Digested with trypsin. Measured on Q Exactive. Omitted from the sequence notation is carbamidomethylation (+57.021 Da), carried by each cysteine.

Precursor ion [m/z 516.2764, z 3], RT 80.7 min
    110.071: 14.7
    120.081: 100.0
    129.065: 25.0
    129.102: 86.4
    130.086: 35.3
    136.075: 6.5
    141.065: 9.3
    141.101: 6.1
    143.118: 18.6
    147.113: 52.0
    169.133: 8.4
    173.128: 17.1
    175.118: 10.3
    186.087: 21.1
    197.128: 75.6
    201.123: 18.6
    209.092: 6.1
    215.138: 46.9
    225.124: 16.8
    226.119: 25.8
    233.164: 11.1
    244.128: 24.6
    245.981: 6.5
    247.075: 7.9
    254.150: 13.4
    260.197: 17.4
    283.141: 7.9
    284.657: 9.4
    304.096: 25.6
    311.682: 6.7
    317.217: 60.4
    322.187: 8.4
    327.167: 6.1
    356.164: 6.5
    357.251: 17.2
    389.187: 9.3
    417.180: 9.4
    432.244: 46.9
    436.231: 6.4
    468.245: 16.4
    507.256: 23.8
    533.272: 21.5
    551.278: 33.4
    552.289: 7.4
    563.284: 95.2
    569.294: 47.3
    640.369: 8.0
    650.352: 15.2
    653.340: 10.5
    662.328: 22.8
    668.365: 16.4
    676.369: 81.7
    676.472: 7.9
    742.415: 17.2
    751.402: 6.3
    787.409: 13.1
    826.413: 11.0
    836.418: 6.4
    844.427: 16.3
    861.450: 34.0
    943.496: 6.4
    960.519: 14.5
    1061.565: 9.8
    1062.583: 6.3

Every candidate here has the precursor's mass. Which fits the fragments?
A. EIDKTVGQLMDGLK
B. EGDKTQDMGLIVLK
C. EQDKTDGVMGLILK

A, peptide EIDKTVGQLMDGLK. Matched b and y ions by option: 10 for A, 2 for B and 2 for C.

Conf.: 0.99
Assignments:
- y1, 147.113
- y2, 260.197
- y3, 317.217
- y4, 432.244
- y5, 563.284
- y6, 676.369
- y8, 861.450
- y9, 960.519
- y10, 1061.565
- b8²⁺, 436.231
- y1-H2O, 129.102
- y1-NH3, 130.086
- y7-NH3, 787.409
- y8-NH3, 844.427
- y9-NH3, 943.496
- b2-H2O, 225.124
- b4-H2O, 468.245
- b5-H2O, 569.294
- b6-H2O, 668.365
- a2, 215.138
- internal TV-CO, 173.128
- internal GQ, 186.087
- internal TV, 201.123
- internal DK, 244.128
- internal MD, 247.075
- internal MDG, 304.096
- internal LMDG, 417.180